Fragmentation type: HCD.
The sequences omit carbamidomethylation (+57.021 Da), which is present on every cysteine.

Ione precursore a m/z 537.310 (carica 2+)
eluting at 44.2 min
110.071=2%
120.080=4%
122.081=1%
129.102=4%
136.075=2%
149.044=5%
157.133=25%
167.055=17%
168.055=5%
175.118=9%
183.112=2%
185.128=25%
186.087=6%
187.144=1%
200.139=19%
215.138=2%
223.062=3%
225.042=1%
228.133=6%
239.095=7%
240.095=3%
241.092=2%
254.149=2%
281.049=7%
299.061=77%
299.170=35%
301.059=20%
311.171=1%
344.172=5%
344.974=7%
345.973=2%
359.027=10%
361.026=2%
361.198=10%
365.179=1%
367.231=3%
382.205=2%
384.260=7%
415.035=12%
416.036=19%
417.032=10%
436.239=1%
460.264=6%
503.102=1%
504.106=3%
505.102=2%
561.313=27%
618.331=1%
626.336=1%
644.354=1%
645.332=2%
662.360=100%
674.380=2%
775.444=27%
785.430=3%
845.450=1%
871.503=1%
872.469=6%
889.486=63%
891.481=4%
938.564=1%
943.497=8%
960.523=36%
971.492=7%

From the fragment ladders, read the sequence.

At charge 2+, a precursor m/z of 537.310 gives a neutral mass of 1072.605 Da.

We read the y series from the C-terminus, starting from water plus a proton (19.018):
y1 175.118: +156.100 = R
y2 361.198: +186.080 = W
y3 460.264: +99.066 = V
y4 561.313: +101.049 = T
y5 662.360: +101.047 = T
y6 775.444: +113.084 = L/I
y7 889.486: +114.042 = N
y8 960.523: +71.037 = A
Gap between the last y ion and the whole peptide (MH+): 113.09 = L/I

Reading the b ions from the N-terminus, with a proton (1.007) as the start:
b2 185.128: +184.121 = a gap that could be A + L/I
b3 299.170: +114.042 = N

The peptide that matches is IANITTVWR, with a calculated mass of 1072.603 Da. The mass differences alone cannot distinguish L from I.

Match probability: 99%
Fragment assignments: 157.133 [a2], 175.118 [y1], 185.128 [b2], 186.087 [AN internal], 187.144 [IT-CO internal], 200.139 [NI-CO internal], 215.138 [IT internal], 228.133 [NI internal], 299.170 [b3], 344.172 [y2-NH3], 361.198 [y2], 436.239 [y7-H2O^2+], 460.264 [y3], 561.313 [y4], 644.354 [y5-H2O], 645.332 [y5-NH3], 662.360 [y5], 775.444 [y6], 889.486 [y7], 943.497 [y8-NH3], 960.523 [y8]